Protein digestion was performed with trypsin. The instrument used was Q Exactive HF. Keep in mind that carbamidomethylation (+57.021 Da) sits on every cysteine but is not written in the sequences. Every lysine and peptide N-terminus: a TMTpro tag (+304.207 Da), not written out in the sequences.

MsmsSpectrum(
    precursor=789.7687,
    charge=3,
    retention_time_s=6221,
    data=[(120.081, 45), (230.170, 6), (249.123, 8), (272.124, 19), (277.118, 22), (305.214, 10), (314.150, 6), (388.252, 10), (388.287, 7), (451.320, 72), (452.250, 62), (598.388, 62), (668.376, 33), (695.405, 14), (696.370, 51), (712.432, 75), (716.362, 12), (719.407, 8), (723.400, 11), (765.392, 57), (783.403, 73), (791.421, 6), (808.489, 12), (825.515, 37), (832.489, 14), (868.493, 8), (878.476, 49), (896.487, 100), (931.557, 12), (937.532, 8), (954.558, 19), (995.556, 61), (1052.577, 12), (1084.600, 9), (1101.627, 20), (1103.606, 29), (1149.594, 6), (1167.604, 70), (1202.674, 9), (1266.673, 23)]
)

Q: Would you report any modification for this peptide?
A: Yep: oxidation on M1.

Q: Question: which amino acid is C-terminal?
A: Lysine (K)

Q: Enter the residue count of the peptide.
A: 15 amino acid residues.

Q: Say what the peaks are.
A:
mz,ion
120.08,F immonium
249.12,FE-CO internal
272.12,VGD internal
277.12,FE internal
305.21,whole tag
451.32,y1
452.25,b1
598.39,y2
668.38,a3
695.41,y3-NH3
696.37,b3
712.43,y3
719.41,b4-CH4SO
765.39,b4-H2O
783.40,b4
808.49,y4-NH3
825.52,y4
832.49,b5-CH4SO
868.49,a5
878.48,b5-H2O
896.49,b5
931.56,b6-CH4SO
937.53,y5-NH3
954.56,y5
995.56,b6
1052.58,b7
1084.60,y6-NH3
1101.63,y6
1103.61,b8-CH4SO
1149.59,b8-H2O
1167.60,b8
1202.67,b9-CH4SO
1266.67,b9

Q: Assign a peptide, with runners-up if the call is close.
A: M(ox)PFSLVGDVFELNFK
Certainty: near certain, 99%

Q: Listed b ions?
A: b1, b3, b4, b5, b6, b7, b8 and b9.